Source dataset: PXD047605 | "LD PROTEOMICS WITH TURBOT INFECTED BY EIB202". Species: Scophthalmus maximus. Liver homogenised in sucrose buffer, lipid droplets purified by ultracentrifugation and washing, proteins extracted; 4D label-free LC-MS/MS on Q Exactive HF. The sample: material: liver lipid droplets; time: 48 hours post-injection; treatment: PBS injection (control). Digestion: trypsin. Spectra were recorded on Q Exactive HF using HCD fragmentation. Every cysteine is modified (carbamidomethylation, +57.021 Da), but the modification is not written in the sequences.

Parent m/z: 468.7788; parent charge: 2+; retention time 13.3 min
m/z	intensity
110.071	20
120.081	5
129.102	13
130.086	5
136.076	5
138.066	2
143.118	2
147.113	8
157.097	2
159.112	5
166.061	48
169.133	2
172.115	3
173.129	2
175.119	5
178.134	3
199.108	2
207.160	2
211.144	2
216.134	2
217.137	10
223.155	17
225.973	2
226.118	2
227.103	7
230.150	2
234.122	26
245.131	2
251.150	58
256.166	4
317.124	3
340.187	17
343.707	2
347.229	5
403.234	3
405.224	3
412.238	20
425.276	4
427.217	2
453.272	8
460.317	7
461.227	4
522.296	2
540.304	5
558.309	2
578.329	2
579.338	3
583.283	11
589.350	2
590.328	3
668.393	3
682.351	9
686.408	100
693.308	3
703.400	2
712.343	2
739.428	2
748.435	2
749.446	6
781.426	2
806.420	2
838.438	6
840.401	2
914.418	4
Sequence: IHPELLSK, high, 99%
PTMs: none
Chemical formula: C43H73N11O12
Calculated monoisotopic mass: 935.5440 Da
Precursor mass error: -1.0 ppm
Explained intensity: 59%
Precursor neutral mass: 935.543 Da
Peak identities: 110.07: immonium H; 129.10: y1-H2O; 130.09: y1-NH3; 147.11: y1; 199.11: internal PE-CO; 216.13: y2-H2O; 223.16: a2; 227.10: internal PE; 251.15: b2; 340.19: internal PEL; 343.71: y6^2; 347.23: y3; 403.23: y7-H2O^2; 412.24: y7^2; 453.27: internal PELL; 460.32: y4; 540.30: internal PELLS; 589.35: y5; 590.33: b5; 668.39: y6-H2O; 686.41: y6
Looks chimeric with: VGVVGYTSR, charge 2, m/z 469.26; its peaks: 157.10: b2; 175.12: y1; 256.17: b3; 583.28: y5; 682.35: y6; 838.44: y8